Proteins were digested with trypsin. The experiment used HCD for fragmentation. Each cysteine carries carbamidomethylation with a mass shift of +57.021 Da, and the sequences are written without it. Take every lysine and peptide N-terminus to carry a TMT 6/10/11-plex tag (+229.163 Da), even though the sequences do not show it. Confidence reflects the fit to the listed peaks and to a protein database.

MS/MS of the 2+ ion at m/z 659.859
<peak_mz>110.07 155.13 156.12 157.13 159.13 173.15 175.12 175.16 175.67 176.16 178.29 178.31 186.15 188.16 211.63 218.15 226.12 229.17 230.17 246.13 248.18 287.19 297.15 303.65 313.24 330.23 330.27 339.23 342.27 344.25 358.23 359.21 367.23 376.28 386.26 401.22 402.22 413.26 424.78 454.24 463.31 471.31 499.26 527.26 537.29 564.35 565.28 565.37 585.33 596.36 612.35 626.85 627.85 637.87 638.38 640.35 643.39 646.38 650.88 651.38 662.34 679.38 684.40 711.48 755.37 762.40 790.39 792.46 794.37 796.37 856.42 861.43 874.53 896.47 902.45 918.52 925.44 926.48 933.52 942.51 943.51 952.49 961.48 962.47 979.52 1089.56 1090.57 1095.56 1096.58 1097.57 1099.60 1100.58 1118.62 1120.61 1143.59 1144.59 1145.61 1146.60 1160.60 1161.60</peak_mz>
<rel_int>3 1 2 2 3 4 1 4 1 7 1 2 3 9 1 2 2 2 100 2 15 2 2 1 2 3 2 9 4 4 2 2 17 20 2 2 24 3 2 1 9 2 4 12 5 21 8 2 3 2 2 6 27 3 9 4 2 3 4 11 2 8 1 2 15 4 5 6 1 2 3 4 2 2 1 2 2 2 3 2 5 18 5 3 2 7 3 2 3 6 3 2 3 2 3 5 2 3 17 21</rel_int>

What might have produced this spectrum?
HCLDTSK (prob. 99%)

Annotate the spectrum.
230.17  intact tag
564.35  y3
376.28  y1
952.49  y6
367.23  b1
755.37  b4
527.26  b2
463.31  y2
339.23  a1
679.38  y4
792.46  y5
499.26  a2
640.35  b3
856.42  b5
110.07  Imm-H
612.35  a3
925.44  b6-H2O

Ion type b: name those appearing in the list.
b1, b2, b3, b4 and b5.